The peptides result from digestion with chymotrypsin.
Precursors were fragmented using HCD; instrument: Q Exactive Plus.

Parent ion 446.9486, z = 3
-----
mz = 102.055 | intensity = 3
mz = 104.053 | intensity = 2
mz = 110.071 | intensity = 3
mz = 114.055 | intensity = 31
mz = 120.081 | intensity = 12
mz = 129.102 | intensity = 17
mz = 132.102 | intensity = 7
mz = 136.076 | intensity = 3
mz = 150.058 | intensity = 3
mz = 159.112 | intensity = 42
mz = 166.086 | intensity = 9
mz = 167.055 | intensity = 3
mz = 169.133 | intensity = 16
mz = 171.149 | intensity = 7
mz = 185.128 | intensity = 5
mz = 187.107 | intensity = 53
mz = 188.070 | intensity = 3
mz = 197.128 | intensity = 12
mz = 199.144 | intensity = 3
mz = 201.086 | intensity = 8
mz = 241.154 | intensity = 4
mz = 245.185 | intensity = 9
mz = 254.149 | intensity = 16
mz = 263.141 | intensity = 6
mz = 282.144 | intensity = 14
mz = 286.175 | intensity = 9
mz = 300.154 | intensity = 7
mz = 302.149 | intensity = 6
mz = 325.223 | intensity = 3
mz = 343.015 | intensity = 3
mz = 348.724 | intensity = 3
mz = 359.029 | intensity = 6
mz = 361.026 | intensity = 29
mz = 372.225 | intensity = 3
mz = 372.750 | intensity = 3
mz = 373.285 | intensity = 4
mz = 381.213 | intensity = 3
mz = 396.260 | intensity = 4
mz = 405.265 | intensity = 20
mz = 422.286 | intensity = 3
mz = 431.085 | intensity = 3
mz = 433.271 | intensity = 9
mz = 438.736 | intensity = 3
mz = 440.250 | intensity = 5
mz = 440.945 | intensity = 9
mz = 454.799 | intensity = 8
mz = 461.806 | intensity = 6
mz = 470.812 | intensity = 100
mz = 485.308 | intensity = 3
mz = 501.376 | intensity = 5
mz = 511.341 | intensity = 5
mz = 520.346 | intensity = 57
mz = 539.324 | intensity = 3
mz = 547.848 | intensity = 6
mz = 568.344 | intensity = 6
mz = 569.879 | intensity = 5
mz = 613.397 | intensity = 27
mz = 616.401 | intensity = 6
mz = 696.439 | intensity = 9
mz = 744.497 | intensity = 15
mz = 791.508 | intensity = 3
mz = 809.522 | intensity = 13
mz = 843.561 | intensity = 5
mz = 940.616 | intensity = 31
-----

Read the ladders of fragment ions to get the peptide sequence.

Given a precursor m/z of 446.9486 and a charge of 3+, the neutral mass equals 1337.824 Da.

Here is the y series, read from the C-terminus and starting from water plus a proton (19.018):
y1 132.102: +113.084 = L/I
y2 245.185: +113.083 = L/I
y3 373.285: +128.100 = K
y4 501.376: +128.091 = K
y5 616.401: +115.025 = D
y6 744.497: +128.096 = K
y7 843.561: +99.064 = V
y8 940.616: +97.055 = P
Beyond the last y ion, up to the whole peptide (MH+): 398.22 = residues left unassigned

b series, read from the N-terminus, beginning at a proton (1.007):
b1 114.055: +113.048 = A with the terminal +42.01
b2 201.086: +87.031 = S
b3 300.154: +99.068 = V

Across the two ladders, b 300.154 to the complement of y 940.616: 99.07 = V

The matched peptide is [Acetyl]-ASVVPVKDKKLL, calculated mass 1337.828 Da. The masses do not tell L from I, so that choice is not read from the ladders.

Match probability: 0.99
Fragment ions: 132.10 [y1] | 245.19 [y2] | 373.29 [y3] | 501.38 [y4] | 616.40 [y5] | 744.50 [y6] | 372.75 [y6++] | 843.56 [y7] | 422.29 [y7++] | 940.62 [y8] | 470.81 [y8++] | 520.35 [y9++] | 569.88 [y10++] | 613.40 [y11++] | 114.06 [b1] | 201.09 [b2] | 300.15 [b3] | 461.81 [y8-H2O++] | 511.34 [y9-H2O++] | 282.14 [b3-H2O] | 381.21 [b4-H2O] | 440.95 [prec-H2O+++] | 159.11 [int. SV-CO] | 169.13 [int. VP-CO] | 171.15 [int. VV-CO] | 187.11 [int. SV] | 197.13 [int. VP] | 199.14 [int. VV] | 286.18 [int. SVV] | 325.22 [int. PVK] | 372.23 [int. KDK] | 440.25 [int. PVKD] | 485.31 [int. DKKL] | 568.34 [int. PVKDK] | 696.44 [int. PVKDKK]